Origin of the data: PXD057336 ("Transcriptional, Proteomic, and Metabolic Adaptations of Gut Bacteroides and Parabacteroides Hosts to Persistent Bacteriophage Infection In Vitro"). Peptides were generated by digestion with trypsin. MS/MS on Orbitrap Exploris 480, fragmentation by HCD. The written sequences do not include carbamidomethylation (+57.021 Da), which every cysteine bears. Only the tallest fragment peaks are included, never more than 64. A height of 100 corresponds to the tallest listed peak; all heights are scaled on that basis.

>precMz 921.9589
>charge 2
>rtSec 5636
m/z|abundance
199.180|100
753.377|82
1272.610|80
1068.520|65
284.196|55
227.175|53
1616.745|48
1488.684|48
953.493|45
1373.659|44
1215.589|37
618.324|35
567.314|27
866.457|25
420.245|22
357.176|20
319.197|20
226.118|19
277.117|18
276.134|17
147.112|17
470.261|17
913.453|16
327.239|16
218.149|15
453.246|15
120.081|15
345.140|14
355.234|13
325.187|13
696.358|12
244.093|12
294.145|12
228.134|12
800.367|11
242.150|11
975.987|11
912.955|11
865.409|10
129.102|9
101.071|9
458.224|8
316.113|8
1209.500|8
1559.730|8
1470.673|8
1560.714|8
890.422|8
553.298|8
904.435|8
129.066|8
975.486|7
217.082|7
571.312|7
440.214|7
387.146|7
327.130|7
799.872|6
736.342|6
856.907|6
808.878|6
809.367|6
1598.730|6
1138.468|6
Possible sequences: {"LLGADTGFDSIGEFTTAK": 0.99}
PTMs: none
Formula: C82H127N19O29
Theoretical neutral mass: 1841.9047 Da
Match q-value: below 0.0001
Residues whose order the peaks leave open: none
Assignments: 147.112 [y1], 218.149 [y2], 319.197 [y3], 420.245 [y4], 567.314 [y5], 696.358 [y6], 753.377 [y7], 866.457 [y8], 953.493 [y9], 1068.520 [y10], 1215.589 [y11], 1272.610 [y12], 1373.659 [y13], 1488.684 [y14], 1559.730 [y15], 1616.745 [y16], 808.878 [y16^2+], 865.409 [y17^2+], 227.175 [b2], 284.196 [b3], 355.234 [b4], 470.261 [b5], 571.312 [b6], 890.422 [b9], 129.102 [y1-H2O], 1470.673 [y14-H2O], 1598.730 [y16-H2O], 799.872 [y16-H2O^2+], 800.367 [y16-NH3^2+], 856.907 [y17-NH3^2+], 553.298 [b6-H2O], 199.180 [a2], 327.239 [a4], 912.955 [parent-H2O^2+], 913.453 [parent-NH3^2+], 101.071 [int. GA-CO], 129.066 [int. GA], 217.082 [int. DT], 242.150 [int. LGA], 244.093 [int. GAD], 277.117 [int. EF], 345.140 [int. GADT], 357.176 [int. LGAD], 120.081 [imm F]